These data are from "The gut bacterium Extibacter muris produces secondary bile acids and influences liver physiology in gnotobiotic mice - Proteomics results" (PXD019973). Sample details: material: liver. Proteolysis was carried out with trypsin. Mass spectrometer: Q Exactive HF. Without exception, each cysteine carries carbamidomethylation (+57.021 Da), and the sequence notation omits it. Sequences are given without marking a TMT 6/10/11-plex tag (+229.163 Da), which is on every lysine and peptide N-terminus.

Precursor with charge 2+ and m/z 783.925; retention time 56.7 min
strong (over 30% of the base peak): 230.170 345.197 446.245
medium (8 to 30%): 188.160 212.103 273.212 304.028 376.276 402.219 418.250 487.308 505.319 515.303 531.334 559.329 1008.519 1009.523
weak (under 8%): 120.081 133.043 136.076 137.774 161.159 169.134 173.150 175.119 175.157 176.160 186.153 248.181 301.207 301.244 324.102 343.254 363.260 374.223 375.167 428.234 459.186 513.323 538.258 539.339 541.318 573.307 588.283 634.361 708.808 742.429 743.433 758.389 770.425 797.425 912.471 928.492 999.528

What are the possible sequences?
DTLPNYEEK
Conf.: 99%
Competing matches: none

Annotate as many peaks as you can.
y1+ = 376.276 | y2+ = 505.319 | y3+ = 634.361 | y4+ = 797.425 | y6+ = 1008.519 | b1+ = 345.197 | b2+ = 446.245 | b3+ = 559.329 | b5+ = 770.425 | y2-H2O+ = 487.308 | b2-H2O+ = 428.234 | b3-H2O+ = 541.318 | a2+ = 418.250 | a3+ = 531.334 | a5+ = 742.429 | int PN = 212.103 | int PNY = 375.167 | imm Y = 136.076 | tag ion = 230.170 | y6+ iso1 = 1009.523